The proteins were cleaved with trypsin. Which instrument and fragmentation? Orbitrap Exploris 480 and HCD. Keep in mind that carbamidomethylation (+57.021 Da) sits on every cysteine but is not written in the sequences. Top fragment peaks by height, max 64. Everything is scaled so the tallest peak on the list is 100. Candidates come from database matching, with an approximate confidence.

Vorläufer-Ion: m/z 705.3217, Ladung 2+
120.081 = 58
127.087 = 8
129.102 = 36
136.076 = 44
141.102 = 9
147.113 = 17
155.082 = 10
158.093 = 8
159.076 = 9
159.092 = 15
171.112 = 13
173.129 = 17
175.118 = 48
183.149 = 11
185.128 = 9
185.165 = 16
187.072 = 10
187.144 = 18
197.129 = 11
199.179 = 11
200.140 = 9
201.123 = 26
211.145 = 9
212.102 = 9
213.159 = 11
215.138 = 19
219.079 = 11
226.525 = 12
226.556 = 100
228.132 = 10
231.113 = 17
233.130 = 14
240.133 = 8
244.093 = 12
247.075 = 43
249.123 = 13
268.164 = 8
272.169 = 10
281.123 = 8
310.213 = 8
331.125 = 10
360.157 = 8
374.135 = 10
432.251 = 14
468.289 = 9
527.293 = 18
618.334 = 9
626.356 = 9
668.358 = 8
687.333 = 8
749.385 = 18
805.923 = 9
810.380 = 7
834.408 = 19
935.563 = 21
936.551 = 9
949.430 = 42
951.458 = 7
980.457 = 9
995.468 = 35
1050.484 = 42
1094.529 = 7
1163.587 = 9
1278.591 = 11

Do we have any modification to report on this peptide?
No modifications to list.

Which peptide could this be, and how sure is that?
MDLTDESWSAVR (firm, 99%)

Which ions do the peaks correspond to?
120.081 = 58 ?
127.087 = 8 ?
129.102 = 36 ?
136.076 = 44 ?
141.102 = 9 ?
147.113 = 17 ?
155.082 = 10 ?
158.093 = 8 y1-NH3
159.076 = 9 ?
159.092 = 15 imm(W)
171.112 = 13 ?
173.129 = 17 ?
175.118 = 48 y1
183.149 = 11 ?
185.128 = 9 ?
185.165 = 16 ?
187.072 = 10 ?
187.144 = 18 ?
197.129 = 11 ?
199.179 = 11 ?
200.140 = 9 ?
201.123 = 26 ?
211.145 = 9 ?
212.102 = 9 ?
213.159 = 11 ?
215.138 = 19 ?
219.079 = 11 a2
226.525 = 12 ?
226.556 = 100 ?
228.132 = 10 ?
231.113 = 17 ?
233.130 = 14 ?
240.133 = 8 ?
244.093 = 12 ?
247.075 = 43 b2
249.123 = 13 ?
268.164 = 8 ?
272.169 = 10 ?
281.123 = 8 ?
310.213 = 8 ?
331.125 = 10 ?
360.157 = 8 b3
374.135 = 10 ?
432.251 = 14 y4
468.289 = 9 ?
527.293 = 18 ?
618.334 = 9 y5
626.356 = 9 ?
668.358 = 8 ?
687.333 = 8 ?
749.385 = 18 ?
805.923 = 9 ?
810.380 = 7 ?
834.408 = 19 y7
935.563 = 21 ?
936.551 = 9 ?
949.430 = 42 y8
951.458 = 7 ?
980.457 = 9 ?
995.468 = 35 ?
1050.484 = 42 y9
1094.529 = 7 ?
1163.587 = 9 ?
1278.591 = 11 y11

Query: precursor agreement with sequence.
The calculated m/z is 705.3219, so the error is -0.3 ppm.